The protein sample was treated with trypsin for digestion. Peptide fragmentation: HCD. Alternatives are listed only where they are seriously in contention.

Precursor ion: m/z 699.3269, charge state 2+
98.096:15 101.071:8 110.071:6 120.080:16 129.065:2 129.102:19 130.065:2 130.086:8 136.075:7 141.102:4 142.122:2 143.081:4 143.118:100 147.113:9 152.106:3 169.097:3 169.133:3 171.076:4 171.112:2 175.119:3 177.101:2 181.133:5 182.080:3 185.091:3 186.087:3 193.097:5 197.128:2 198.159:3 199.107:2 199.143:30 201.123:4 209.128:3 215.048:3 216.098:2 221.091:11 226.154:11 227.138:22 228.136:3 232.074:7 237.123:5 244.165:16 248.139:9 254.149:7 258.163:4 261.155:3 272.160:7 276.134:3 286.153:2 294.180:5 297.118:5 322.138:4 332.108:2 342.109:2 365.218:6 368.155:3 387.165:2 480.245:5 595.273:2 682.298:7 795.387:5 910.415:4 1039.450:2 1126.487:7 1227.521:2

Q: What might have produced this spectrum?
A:
1. (+57.02)-LTSEDLSDDAFK (0.90)

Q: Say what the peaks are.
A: 120.080 (immonium F); 129.102 (y1-H2O); 130.086 (y1-NH3); 143.118 (a1); 147.113 (y1); 171.112 (b1); 201.123 (int. LS); 244.165 (a2); 254.149 (b2-H2O); 272.160 (b2); 294.180 (y2); 332.108 (int. SED); 365.218 (y3); 480.245 (y4); 595.273 (y5); 682.298 (y6); 795.387 (y7); 910.415 (y8); 1039.450 (y9); 1126.487 (y10)

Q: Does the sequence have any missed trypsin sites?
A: No.